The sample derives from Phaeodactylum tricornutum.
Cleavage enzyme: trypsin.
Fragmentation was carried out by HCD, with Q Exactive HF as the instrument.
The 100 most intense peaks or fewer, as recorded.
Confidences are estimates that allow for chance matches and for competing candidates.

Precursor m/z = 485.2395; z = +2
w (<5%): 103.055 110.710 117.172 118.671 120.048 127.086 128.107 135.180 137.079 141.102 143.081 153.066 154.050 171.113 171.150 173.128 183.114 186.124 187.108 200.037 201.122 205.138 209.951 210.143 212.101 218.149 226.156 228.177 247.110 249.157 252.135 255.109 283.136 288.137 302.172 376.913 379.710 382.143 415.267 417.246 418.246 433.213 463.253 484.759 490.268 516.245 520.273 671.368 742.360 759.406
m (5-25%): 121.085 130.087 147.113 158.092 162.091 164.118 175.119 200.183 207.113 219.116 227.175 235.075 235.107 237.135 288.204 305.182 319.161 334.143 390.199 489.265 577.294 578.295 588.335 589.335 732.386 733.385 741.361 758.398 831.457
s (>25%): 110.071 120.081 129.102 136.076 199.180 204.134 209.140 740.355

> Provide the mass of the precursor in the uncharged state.
Neutral mass: 968.464 Da; formula: (m/z − 1.00728) × 2.

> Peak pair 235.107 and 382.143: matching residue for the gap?
Difference 147.036, in line with methionine (M) with oxidation (residue mass 147.035).

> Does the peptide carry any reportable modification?
Yep: oxidation on M3.

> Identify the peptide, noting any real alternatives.
FSM[+15.9949]VVADGK (prob. 99%)

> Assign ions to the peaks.
y(1) = 147.113; y(2) = 204.134; y(3) = 319.161; y(4) = 390.199; y(5) = 489.265; y(6) = 588.335; b(2) = 235.107; b(3) = 382.143; y(1)-H2O = 129.102; y(1)-NH3 = 130.087; y(2)-H2O = 186.124; y(2)-NH3 = 187.108; y(7)-CH4SO = 671.368; a(2) = 207.113; internal SM[+15.9949]V = 334.143; internal SM[+15.9949]VV = 433.213; imm. F = 120.081; imm. F isotope = 121.085; y(2) isotope = 205.138; y(5) isotope = 490.268; y(6) isotope = 589.335
Probably mixed in: ILYGGSASAK, charge 2, m/z 483.77; its peaks: y(2) = 218.149; b(2) = 227.175; y(3) = 305.182; y(5) = 463.253; y(6) = 520.273; y(7) = 577.294; y(8) = 740.355